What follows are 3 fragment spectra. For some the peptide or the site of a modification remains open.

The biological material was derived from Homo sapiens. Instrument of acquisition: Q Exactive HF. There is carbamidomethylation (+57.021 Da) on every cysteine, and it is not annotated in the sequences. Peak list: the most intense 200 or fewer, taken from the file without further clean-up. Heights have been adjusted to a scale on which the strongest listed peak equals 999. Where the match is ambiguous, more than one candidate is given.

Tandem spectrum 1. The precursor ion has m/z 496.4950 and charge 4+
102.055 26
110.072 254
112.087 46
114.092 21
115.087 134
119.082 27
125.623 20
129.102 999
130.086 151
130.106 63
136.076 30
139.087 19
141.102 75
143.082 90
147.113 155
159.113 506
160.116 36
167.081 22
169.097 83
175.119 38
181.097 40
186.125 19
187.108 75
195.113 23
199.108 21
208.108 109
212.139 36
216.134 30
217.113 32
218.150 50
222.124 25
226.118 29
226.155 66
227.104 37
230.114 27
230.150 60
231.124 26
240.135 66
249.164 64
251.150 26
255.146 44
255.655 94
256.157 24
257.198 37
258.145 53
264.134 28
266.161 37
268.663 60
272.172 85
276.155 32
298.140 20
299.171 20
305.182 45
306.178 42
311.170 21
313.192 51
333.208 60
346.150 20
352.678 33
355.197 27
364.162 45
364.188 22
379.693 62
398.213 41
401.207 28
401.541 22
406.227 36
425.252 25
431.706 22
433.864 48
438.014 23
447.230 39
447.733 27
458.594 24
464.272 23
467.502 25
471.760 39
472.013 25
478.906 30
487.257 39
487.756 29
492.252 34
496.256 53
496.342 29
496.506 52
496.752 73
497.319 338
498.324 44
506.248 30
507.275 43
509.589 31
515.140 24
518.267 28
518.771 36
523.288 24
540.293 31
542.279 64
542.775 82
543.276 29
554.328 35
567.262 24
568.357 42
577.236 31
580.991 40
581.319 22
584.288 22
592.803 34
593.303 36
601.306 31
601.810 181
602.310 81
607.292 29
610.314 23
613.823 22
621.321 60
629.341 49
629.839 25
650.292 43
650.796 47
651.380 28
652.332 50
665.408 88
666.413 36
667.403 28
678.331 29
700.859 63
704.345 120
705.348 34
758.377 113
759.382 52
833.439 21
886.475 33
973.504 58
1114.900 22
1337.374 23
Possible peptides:
1) SVKTS(ph)PTTQSKHNTTSAK [moderate]
2) SVKT(ph)SPTTQSKHNTTSAK [very low]
Localization is not certain.
Protein match: Telomere-associated protein RIF1 (RIF1, Q5UIP0)
Location: 2239-2256
Neutral mass: 1981.951 Da
Fragment ions, taking the likeliest candidate: y1-18 at 129.102 | a2 at 159.113 | imm. H at 110.072 | y11(2+) at 601.810 | y1 at 147.113 | y1-17 at 130.086 | y7 at 758.377 | b2-18 at 169.097 | y10-17(2+) at 542.775 | y11(2+) 13C at 602.310 | b2 at 187.108 | y10-18(2+) at 542.279 | y1-18 13C at 130.106 | y13(2+) at 700.859 | y7(2+) at 379.693 | y6 at 621.321 | y9 at 973.504 | y7 13C at 759.382 | y12(2+) at 652.332 | y2 at 218.150 | y3 at 305.182 | y5 at 507.275 | y9(2+) at 487.257 | y11-18(2+) 13C at 593.303 | a2 13C at 160.116 | y4 at 406.227 | y11-18(2+) at 592.803 | y8 at 886.475 | y9(2+) 13C at 487.756 | y10-17(2+) 13C at 543.276

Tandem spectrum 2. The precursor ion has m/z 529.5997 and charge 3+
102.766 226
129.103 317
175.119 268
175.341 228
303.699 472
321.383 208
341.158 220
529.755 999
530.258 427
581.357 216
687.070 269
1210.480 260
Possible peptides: unknown
Neutral mass: 1585.777 Da

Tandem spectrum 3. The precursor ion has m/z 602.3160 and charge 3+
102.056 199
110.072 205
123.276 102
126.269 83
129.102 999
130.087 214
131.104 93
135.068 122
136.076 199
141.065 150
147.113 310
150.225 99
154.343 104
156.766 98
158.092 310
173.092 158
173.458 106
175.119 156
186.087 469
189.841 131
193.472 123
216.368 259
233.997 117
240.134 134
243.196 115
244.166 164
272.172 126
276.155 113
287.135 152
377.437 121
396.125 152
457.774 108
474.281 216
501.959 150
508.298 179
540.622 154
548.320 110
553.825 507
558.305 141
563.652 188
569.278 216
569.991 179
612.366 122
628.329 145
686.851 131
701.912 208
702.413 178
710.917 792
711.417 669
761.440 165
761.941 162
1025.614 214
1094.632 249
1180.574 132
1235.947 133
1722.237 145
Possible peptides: no reliable match
Neutral mass: 1803.926 Da